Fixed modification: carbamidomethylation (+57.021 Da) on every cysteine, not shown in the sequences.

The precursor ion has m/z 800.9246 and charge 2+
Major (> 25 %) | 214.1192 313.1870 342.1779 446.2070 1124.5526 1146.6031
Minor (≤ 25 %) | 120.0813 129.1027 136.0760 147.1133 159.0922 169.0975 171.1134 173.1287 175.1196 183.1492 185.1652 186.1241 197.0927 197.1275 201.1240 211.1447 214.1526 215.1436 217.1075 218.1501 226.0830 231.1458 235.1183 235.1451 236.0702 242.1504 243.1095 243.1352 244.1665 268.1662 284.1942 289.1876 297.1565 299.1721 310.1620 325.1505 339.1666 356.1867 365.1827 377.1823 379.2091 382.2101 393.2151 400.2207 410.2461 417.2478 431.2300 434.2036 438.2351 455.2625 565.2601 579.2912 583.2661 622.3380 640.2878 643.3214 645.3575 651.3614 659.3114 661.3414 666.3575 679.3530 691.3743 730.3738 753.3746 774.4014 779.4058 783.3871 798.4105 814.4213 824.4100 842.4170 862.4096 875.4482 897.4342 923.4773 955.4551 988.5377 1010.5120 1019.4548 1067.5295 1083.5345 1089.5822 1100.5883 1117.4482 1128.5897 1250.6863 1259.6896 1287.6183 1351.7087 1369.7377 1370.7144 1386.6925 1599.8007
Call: VNQIGTLTES[Formyl]IQAAK
ID confidence: probable
Modifications: formylation on S10
Chemical formula: C68H117N19O25
Precursor mass error: -7.6 ppm
Matched intensity: 49%
Bonds covered: 12 of 14
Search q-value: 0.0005
Source protein: Enolase (SMACR_00379, A0A8S8ZQ61)
Position in protein: 348-362
Protein's organism: Sordaria macrospora
Precursor neutral mass: 1599.835 Da
Residues the ladder does not order: V1-N2, S10-I11
Labelled peaks: b2 (214.1192) | y11 (1146.6031) | b3 (342.1779) | int. IQA (313.1870) | y8 (875.4482) | y12 (1259.6896) | int. NQ (243.1095) | y9 (988.5377) | b2-NH3 (197.0927) | y10 (1089.5822) | a2 (186.1241) | y13-H2O (1369.7377) | y7 (774.4014) | y11-H2O (1128.5897) | b3-NH3 (325.1505) | y1-H2O (129.1027) | y3 (289.1876) | y4 (417.2478) | y1 (147.1133) | y6 (645.3575) | int. IG (171.1134) | int. QI (242.1504) | b4 (455.2625) | y2 (218.1501) | y2-NH3 (201.1240) | y4-NH3 (400.2207) | y13-NH3 (1370.7144) | int. QIG (299.1721)

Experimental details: In terms of species, the sample is from Sordaria macrospora. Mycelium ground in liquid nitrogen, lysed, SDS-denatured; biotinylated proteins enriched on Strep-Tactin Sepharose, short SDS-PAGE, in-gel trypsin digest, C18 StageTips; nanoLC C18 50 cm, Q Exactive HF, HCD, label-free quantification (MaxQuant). Experimental condition: material: mycelium; medium: Sordaria Westergaard's medium with 50 nM biotin and 40 mg/L arginine; time: 4 days growth; treatment: biotin boost 10 µM, 30 min; extract: biotin affinity purification (Strep-Tactin). Protease: trypsin. The spectra were recorded on Q Exactive HF. Peaks come from MaxQuant's processed lists, in which most multiply charged fragments are given as 1+.